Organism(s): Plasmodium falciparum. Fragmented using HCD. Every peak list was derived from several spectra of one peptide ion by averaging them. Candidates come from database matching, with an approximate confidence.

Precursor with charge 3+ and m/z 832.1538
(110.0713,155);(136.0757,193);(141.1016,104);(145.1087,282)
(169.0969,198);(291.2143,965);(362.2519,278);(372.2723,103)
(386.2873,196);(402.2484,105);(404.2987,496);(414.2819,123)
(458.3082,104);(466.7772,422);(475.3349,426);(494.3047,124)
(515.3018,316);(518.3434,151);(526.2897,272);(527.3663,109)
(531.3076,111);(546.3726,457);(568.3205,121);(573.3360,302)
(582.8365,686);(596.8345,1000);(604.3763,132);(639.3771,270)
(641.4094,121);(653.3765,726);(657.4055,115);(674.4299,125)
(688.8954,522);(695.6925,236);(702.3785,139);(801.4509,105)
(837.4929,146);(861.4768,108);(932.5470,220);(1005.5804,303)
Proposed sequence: [iTRAQ4plex]-C[Carbamidomethyl]LIK[iTRAQ4plex]EPYLALPAYQAAIK[iTRAQ4plex], 99%
Formula: C109[13C]9H192N25[15N]3O28S; Calculated monoisotopic mass: 2493.4395 Da; Share of listed intensity explained: 68%; Backbone bonds with an ion: 13 of 17; Stretches of unproven order: C1-I3, K4-E5, P11-A12
Assigned peaks: {"imm Y": 136.0757, "internal-PA-28": 141.1016, "tag ion": 145.1087, "internal-PA": 169.0969, "y1": 291.2143, "y2-18": 386.2873, "internal-K[iTRAQ4plex]E": 402.2484, "y2": 404.2987, "y3-17": 458.3082, "b5(2+)": 466.7772, "y3": 475.3349, "b6(2+)": 515.3018, "b3": 531.3076, "y4": 546.3726, "b7(2+)": 596.8345, "b8(2+)": 653.3765, "y5-17": 657.4055, "y5": 674.4299, "b9(2+)": 688.8954, "y6": 837.4929, "b5": 932.5470, "y8": 1005.5804}